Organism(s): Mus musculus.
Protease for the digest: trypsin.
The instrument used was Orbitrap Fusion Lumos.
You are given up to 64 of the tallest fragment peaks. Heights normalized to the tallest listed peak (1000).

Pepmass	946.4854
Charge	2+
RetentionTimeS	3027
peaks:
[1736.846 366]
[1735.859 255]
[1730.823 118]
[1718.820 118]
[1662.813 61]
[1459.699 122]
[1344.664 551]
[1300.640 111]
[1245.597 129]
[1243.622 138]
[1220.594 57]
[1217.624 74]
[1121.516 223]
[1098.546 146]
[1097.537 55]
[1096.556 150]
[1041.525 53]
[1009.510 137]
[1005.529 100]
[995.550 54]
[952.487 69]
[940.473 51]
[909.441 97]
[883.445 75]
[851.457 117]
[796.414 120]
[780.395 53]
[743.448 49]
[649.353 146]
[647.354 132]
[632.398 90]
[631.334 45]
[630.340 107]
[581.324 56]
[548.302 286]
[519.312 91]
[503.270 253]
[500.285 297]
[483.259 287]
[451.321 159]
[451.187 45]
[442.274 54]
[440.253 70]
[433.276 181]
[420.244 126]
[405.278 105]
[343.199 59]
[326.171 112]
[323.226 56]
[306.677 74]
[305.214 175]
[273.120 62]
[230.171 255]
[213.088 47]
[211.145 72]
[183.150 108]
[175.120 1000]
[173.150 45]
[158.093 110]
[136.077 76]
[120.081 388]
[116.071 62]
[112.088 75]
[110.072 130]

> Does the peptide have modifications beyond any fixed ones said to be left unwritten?
Yes. To report: a TMTpro tag on the N-terminus.

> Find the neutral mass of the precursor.
Using (m/z − 1.00728) × 2, the mass is 1890.956 Da.

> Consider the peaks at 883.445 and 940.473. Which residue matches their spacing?
The observed gap, 57.028, agrees with the residue mass of glycine (G), 57.021.

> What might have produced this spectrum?
1. [TMTpro]-QDTFSGTGFFPLDR - 99%

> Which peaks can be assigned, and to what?
y1: 175.120
y12: 1344.664
imm F: 120.081
y4: 500.285
y4-NH3: 483.259
b2: 548.302
b1: 433.276
whole tag: 305.214
y10: 1096.556
b3: 649.353
b8: 1098.546
y11: 1243.622
y9: 1009.510
y5: 647.354
b9: 1245.597
y13: 1459.699
b4: 796.414
y7: 851.457
int. PLD: 326.171
y1-NH3: 158.093
int. PL-CO: 183.150
a1: 405.278
imm R-NH3: 112.088
b5: 883.445
a9: 1217.624
int. PL: 211.145
y8: 952.487
y2-NH3: 273.120
b7: 1041.525
b6: 940.473
int. DTFS: 451.187
b3-H2O: 631.334

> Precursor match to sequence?
From the calculated m/z, 946.4791, an error of +6.6 ppm follows.